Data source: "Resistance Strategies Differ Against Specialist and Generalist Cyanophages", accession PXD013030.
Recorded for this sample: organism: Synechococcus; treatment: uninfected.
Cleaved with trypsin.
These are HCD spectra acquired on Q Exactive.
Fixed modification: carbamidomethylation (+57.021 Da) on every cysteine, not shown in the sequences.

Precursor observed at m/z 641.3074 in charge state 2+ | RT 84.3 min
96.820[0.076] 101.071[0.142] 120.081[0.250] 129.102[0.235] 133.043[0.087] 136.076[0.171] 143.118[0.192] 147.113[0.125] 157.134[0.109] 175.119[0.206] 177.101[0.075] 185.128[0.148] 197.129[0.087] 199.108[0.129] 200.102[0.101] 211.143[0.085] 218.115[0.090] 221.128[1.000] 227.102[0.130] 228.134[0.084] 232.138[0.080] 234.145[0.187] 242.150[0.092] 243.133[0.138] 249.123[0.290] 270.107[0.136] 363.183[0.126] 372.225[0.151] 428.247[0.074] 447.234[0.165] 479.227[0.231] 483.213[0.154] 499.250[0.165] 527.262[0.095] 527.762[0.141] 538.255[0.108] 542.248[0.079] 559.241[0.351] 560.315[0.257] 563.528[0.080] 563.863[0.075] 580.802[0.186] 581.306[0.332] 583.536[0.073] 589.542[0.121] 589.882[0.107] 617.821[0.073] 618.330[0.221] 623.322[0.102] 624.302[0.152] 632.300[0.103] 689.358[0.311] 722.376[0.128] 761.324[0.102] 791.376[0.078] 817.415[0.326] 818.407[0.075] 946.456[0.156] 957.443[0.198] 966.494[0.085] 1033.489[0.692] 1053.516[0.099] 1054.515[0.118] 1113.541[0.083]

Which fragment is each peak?
y1 (175.119), y2 (232.138), y4 (447.234), y5 (560.315), y6 (689.358), y7 (817.415), y8 (946.456), y9 (1033.489), b2 (249.123), a2 (221.128), precursor-H2O 2+ (632.300), imm Q (101.071), imm F (120.081)

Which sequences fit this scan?
TFSEQEINTGR [99%]

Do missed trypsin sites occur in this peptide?
No site was missed.

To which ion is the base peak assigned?
m/z 221.128 = a2; the first 2 residues (TF), charge 1+, minus CO.

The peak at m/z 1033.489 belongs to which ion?
m/z 1033.489: y9, the last 9 residues (SEQEINTGR), charge 1+.

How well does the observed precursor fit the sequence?
The theoretical m/z is 641.3071, which gives an error of +0.4 ppm.